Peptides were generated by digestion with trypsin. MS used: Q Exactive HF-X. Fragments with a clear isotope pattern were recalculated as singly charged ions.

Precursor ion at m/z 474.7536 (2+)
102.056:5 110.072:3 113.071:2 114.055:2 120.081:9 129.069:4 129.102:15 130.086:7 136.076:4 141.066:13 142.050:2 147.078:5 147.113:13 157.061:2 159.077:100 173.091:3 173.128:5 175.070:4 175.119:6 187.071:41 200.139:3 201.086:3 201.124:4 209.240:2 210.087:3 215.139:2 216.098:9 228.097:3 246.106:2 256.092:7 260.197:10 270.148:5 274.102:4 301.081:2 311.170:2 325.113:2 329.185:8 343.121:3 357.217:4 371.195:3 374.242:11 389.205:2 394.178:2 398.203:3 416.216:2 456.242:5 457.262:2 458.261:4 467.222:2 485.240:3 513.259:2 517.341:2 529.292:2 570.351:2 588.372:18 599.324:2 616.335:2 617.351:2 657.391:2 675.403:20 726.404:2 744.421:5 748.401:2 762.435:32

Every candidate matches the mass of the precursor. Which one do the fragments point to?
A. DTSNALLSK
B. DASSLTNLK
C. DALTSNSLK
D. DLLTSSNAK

B.

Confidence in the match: confident, 99%
Fragment matches:
  147.113 y1+ +K
  260.197 y2+ +L
  374.242 y3+ +N
  588.372 y5+ +LT
  675.403 y6+ +S
  762.435 y7+ +S
  187.071 b2+ +DA
  274.102 b3+ +S
  129.102 y1-H2O+
  130.086 y1-NH3+
  357.217 y3-NH3+
  458.261 y4-NH3+
  657.391 y6-H2O+
  744.421 y7-H2O+
  256.092 b3-H2O+
  343.121 b4-H2O+
  159.077 a2+
  246.106 a3+
  147.078 int. SS-CO
  157.061 int. SS-H2O
  173.128 int. SL-CO
  175.070 int. SS
  201.124 int. SL
  215.139 int. LT
  216.098 int. TN
  389.205 int. SSLT
  416.216 int. SLTN